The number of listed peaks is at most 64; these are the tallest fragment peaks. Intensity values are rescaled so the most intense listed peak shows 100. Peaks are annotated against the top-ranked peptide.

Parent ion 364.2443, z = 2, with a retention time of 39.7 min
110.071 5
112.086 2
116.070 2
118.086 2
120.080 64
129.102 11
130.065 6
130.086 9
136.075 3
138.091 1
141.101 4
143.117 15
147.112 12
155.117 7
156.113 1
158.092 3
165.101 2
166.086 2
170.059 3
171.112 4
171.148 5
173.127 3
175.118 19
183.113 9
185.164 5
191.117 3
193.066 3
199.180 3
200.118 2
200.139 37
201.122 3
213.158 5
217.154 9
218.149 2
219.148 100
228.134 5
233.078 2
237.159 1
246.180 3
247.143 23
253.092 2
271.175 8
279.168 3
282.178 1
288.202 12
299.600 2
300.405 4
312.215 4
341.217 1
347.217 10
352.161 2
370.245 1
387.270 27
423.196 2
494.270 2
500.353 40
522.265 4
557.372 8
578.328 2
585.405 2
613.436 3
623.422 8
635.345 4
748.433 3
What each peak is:
m/z 175.118: y1 +R
m/z 288.202: y2 +L
m/z 387.270: y3 +V
m/z 500.353: y4 +I
m/z 557.372: y5 +G
m/z 171.112: b2 +GL
m/z 228.134: b3 +G
m/z 341.217: b4 +I
m/z 158.092: y1-17
m/z 271.175: y2-17
m/z 370.245: y3-17
m/z 143.117: a2
m/z 200.139: a3
m/z 112.086: imm R-17
Proposed peptide: GLGIVLR
Assignment confidence: 0.30
Close rivals: GLGLVIR - 0.30; GLGLVLR - 0.30
The I/L forms fit the peaks equally well.
Observed mass: 726.474 Da

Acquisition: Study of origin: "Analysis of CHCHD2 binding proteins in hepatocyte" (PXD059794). Source organism: Mus musculus. Sample details: material: primary hepatocytes; genotype: overexpression of human CHCHD2 (adenovirus); extract: co-immunoprecipitation eluate. The enzyme used for digestion was trypsin. Recorded on Q Exactive HF.